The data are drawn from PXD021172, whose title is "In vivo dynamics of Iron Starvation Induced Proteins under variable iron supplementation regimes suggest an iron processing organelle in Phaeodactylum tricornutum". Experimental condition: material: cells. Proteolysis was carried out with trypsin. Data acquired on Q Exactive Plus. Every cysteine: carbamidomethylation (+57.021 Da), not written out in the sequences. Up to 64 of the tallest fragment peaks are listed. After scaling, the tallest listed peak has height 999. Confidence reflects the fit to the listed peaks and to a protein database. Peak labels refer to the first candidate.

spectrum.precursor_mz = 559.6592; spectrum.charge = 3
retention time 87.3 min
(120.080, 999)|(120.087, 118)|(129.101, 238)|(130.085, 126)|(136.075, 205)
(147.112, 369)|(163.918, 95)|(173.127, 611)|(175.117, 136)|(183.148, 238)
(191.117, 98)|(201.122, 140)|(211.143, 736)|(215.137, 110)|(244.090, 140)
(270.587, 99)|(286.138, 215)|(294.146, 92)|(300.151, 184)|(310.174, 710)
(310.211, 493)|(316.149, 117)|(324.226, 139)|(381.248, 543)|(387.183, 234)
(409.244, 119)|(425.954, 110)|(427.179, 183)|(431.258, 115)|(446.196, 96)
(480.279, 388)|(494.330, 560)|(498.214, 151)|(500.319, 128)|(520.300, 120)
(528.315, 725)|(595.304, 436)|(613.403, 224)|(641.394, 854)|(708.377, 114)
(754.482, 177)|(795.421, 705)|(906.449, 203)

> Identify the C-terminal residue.
K, lysine.

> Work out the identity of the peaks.
120.080 imm(F), 641.394 b6, 211.143 b2, 528.315 internal PLVAF, 310.174 y2, 795.421 y7, 173.127 internal SI-CO, 494.330 b5, 381.248 internal PLVA, 310.211 internal PLV, 595.304 y5, 480.279 y4, 147.112 y1, 183.148 a2, 129.101 y1-H2O, 387.183 internal SIDA, 613.403 a6, 286.138 internal DAV, 136.075 imm(Y), 906.449 y8-NH3, 300.151 internal IDA, 754.482 b7, 201.122 internal SI, 324.226 b3, 130.085 y1-NH3, 409.244 y3, 316.149 internal SID

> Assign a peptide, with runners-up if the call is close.
1. IPLVAFIQSIDAVYK (0.99)

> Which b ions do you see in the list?
b2, b3, b5, b6 and b7.

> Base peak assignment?
m/z 120.080 is imm(F): the immonium ion of phenylalanine.

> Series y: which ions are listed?
y1, y2, y3, y4, y5 and y7.

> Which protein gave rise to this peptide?
Mechanosensitive ion channel MscS domain-containing protein (PHATRDRAFT_44310, B7FTN4), residues 642 to 656.